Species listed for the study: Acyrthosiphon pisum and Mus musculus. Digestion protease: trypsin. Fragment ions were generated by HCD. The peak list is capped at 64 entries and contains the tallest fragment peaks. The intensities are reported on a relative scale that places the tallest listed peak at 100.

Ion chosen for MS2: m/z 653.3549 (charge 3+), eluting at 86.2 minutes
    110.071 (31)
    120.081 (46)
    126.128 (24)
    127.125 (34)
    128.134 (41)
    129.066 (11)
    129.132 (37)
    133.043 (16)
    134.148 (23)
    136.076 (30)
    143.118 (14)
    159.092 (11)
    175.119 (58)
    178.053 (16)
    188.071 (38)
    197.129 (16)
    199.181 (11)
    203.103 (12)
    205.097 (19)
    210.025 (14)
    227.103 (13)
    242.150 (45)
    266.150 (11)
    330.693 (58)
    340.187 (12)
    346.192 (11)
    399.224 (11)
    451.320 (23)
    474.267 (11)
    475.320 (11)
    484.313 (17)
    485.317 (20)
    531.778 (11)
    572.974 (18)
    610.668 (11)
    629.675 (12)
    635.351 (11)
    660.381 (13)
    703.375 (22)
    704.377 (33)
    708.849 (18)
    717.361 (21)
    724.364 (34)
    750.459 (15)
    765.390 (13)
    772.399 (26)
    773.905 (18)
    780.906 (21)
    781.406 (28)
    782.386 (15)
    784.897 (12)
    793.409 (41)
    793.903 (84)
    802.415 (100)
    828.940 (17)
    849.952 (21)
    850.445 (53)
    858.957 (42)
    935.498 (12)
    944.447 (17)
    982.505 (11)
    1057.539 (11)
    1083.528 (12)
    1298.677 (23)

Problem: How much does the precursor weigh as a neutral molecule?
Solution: The value is 1957.043 Da, the product of (m/z − 1.00728) and 3.

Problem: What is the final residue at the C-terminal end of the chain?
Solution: Arginine, i.e. R.

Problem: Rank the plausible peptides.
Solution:
1. AGLLGLLEEMRDERLSR | very strong, 99%

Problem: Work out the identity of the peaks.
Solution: b2+ at 129.066, y1+ at 175.119, b3+ at 242.150, y5++ at 330.693, y8++ at 531.778, y14+++ at 572.974, y15+++ at 610.668, y16+++ at 629.675, y5+ at 660.381, y11-NH3++ at 708.849, y11++ at 717.361, y12-NH3++ at 765.390, y12++ at 773.905, y13-H2O++ at 793.409, y13-NH3++ at 793.903, y13++ at 802.415, y14-H2O++ at 849.952, y14-NH3++ at 850.445, y14++ at 858.957, y16-NH3++ at 935.498, b12+ at 1298.677